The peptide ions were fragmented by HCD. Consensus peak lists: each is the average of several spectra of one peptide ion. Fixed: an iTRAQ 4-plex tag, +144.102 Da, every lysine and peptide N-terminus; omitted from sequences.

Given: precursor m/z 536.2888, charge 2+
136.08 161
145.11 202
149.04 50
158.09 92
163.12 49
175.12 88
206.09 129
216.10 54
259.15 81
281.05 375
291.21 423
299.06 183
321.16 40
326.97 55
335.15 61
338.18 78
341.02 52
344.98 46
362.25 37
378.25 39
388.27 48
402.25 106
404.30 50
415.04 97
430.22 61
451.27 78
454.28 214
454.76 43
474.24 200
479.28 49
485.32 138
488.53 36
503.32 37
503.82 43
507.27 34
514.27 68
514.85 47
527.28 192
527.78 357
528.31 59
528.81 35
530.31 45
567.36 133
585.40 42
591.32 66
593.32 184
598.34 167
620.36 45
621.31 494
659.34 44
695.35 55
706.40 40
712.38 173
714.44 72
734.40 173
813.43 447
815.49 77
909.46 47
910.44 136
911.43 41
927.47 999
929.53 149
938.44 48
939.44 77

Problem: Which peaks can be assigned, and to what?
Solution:
y1 +R	175.12
y2 +Y	338.18
y3 +L	451.27
y4 +F	598.34
y5 +N	712.38
y6 +T	813.43
b1 +N	259.15
b3 +TN	474.24
b4 +F	621.31
b5 +L	734.40
y1-NH3	158.09
y2-NH3	321.16
y5-NH3	695.35
a4	593.32
a5	706.40
p-H2O++	527.28
p-NH3++	527.78
imm(Y)	136.08
whole tag	145.11

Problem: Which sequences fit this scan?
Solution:
1) NTNFLYR 99%

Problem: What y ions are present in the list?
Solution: y1, y2, y3, y4, y5 and y6.

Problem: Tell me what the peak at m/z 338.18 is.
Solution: The annotation at m/z 338.18 is y2, which stands for the last 2 residues (YR), charge 1+.